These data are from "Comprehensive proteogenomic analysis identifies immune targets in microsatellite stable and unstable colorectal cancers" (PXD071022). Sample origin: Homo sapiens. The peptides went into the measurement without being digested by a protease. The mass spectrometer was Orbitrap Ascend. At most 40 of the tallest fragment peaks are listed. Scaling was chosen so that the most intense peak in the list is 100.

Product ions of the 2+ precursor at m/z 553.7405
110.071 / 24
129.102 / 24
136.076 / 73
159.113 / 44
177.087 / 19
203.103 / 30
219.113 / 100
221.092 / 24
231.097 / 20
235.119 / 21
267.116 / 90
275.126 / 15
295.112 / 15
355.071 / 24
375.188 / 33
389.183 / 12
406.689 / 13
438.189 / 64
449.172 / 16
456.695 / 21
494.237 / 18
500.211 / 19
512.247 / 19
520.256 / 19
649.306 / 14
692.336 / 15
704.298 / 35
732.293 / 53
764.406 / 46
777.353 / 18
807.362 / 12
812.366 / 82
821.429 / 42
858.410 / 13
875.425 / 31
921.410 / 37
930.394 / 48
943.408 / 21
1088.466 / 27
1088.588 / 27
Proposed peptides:
  YMYHHPTSA (confidence 99%)
Error: +1.2 ppm
Intensity explained: 55%
Bonds covered: 6 of 8
Neutral mass: 1105.466 Da
Order not shown by the fragments: P6-T7, S8-A9
Peak annotations: 267.12: a2 | 812.37: y7 | 136.08: Imm-Y | 438.19: internal YHH | 732.29: b5 | 930.39: b7 | 704.30: a5 | 375.19: y4 | 110.07: Imm-H | 456.70: b7-18(2+) | 235.12: internal HP | 943.41: y8 | 512.25: y5 | 177.09: y2 | 500.21: b8-18(2+) | 494.24: y5-18 | 275.13: internal HH | 295.11: b2 | 649.31: y6 | 406.69: y7(2+)